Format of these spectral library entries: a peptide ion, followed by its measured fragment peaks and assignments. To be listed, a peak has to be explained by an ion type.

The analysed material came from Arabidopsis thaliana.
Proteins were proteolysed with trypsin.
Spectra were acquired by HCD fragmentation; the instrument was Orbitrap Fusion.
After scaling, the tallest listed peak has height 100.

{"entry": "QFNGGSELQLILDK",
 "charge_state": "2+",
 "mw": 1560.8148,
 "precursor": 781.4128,
 "peaks": {"101.0708": [14, "a1"], "120.0807": [23, "imm(F)"], "129.1020": [18, "y1-H2O"], "130.0865": [17, "y1-NH3"], "147.1124": [37, "y1"], "242.1514": [12, "int. LQ"], "248.1392": [74, "a2"], "258.1237": [19, "b2-H2O"], "259.1082": [18, "b2-NH3"], "262.1400": [69, "y2"], "276.1345": [33, "b2"], "355.2356": [16, "int. LQL"], "372.1663": [16, "b3-H2O"], "373.1507": [34, "b3-NH3"], "375.2247": [100, "y3"], "430.1740": [33, "b4-NH3"], "487.1943": [29, "b5-NH3"], "488.3083": [50, "y4"], "601.3924": [50, "y5"], "702.2828": [12, "b7-H2O"], "712.4238": [14, "y6-NH3"], "729.4530": [27, "y6"], "772.4107": [89, "p-H2O 2+"], "815.3723": [11, "b8-H2O"], "816.3541": [14, "b8-NH3"], "842.5393": [32, "y7"], "943.4247": [30, "b9-H2O"], "971.5798": [28, "y8"], "1056.5132": [30, "b10-H2O"], "1058.6084": [28, "y9"], "1115.6276": [26, "y10"], "1169.6016": [14, "b11-H2O"], "1172.6550": [52, "y11"], "1286.6940": [54, "y12"]}}
Probability: 99%

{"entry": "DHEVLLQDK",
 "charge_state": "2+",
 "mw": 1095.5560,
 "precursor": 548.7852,
 "peaks": {"86.0968": [20, "imm(L/I)"], "110.0721": [35, "imm(H)"], "129.1035": [45, "y1-H2O"], "147.1142": [34, "y1"], "225.1012": [27, "a2"], "253.0968": [100, "b2"], "262.1421": [29, "y2"], "373.1755": [28, "y3-NH3"], "382.1412": [43, "b3"], "390.2061": [21, "y3"], "481.2093": [23, "b4"], "491.2749": [33, "y8 2+"], "503.2874": [18, "y4"], "539.7818": [24, "p-H2O 2+"], "594.2954": [20, "b5"], "616.3712": [17, "y5"], "707.3814": [20, "b6"], "715.4474": [41, "y6"], "844.4862": [66, "y7"]}}
Probability: 99%

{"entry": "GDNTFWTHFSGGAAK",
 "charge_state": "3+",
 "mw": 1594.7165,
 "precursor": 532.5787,
 "peaks": {"110.0710": [28, "imm(H)"], "120.0804": [43, "imm(F)"], "129.1019": [49, "y1-H2O"], "130.0862": [27, "y1-NH3"], "145.0604": [28, "a2"], "147.1125": [39, "y1"], "159.0916": [33, "imm(W)"], "173.0555": [37, "b2"], "188.1031": [15, "int. NT-CO"], "216.0973": [14, "int. NT"], "218.1500": [30, "y2"], "239.1134": [18, "int. TH"], "288.1361": [12, "int. WT"], "306.1594": [13, "int. FW-CO"], "334.1534": [16, "int. FW"], "387.6991": [86, "y8 2+"], "403.2298": [16, "y5"], "438.2224": [67, "y9 2+"], "490.2637": [63, "y6"], "522.7487": [20, "y10-NH3 2+"], "604.7965": [69, "y11 2+"], "637.3307": [100, "y7"], "655.3154": [22, "y12 2+"], "703.3402": [18, "y13-H2O 2+"], "703.8263": [22, "y13-NH3 2+"], "774.3920": [72, "y8"], "875.4409": [74, "y9"], "1061.5208": [34, "y10"]}}
Probability: 99%

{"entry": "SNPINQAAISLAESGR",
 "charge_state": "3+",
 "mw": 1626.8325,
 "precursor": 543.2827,
 "peaks": {"202.0825": [38, "b2"], "448.2138": [31, "y4"], "519.2538": [100, "y5"], "632.3380": [31, "y6"], "654.3130": [21, "b6"], "719.3732": [83, "y7"], "725.3646": [17, "b7"], "832.4541": [24, "y8"]}}
Probability: 99%